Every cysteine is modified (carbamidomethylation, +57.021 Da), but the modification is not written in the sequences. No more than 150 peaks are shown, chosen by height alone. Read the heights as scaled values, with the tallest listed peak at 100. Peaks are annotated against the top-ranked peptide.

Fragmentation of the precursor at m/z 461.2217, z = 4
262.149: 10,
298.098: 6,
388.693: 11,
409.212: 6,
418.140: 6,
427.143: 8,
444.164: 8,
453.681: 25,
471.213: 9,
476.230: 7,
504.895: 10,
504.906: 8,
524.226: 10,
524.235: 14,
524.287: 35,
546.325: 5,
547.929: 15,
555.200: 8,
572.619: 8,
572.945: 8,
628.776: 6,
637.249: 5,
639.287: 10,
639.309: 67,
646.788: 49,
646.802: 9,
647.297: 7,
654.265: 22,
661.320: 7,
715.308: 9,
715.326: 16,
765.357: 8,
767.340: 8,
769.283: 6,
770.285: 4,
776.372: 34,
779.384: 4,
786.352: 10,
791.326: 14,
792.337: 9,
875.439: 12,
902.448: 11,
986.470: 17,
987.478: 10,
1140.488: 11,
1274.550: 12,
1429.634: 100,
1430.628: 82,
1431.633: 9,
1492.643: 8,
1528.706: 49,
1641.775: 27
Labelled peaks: 262.149 y2, 524.287 y4, 639.309 y5, 776.372 y6, 388.693 y6^2+, 875.439 y7, 646.788 y10^2+, 1429.634 y11, 715.326 y11^2+, 1528.706 y12, 1641.775 y13, 547.929 y13^3+, 986.470 y8-NH3, 1274.550 y10-H2O, 298.098 int HC, 418.140 int CEQ, 427.143 int HCE, 555.200 int HCEQ, 987.478 y8-NH3 M+1, 1430.628 y11 M+1, 1431.633 y11 M+2
First choice: EAIVHCEQVHDYVSR
Confidence: firm, 99%
Modifications: only the fixed ones
Molecular formula: C78H120N24O26S
Theoretical neutral mass: 1840.8526 Da
Mass error: +2.7 ppm
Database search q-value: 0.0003

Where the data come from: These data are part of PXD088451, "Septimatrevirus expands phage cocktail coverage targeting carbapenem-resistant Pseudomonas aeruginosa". Septimatrevirus and Pbunavirus phages were isolated and characterized for host range against carbapenem-resistant Pseudomonas aeruginosa, cytotoxicity and cocktail stability. Proteomics was used to characterize a purified phage preparation (virion proteins); a single run is deposited. Proteins were subjected to digestion with trypsin. Instrument used: timsTOF HT.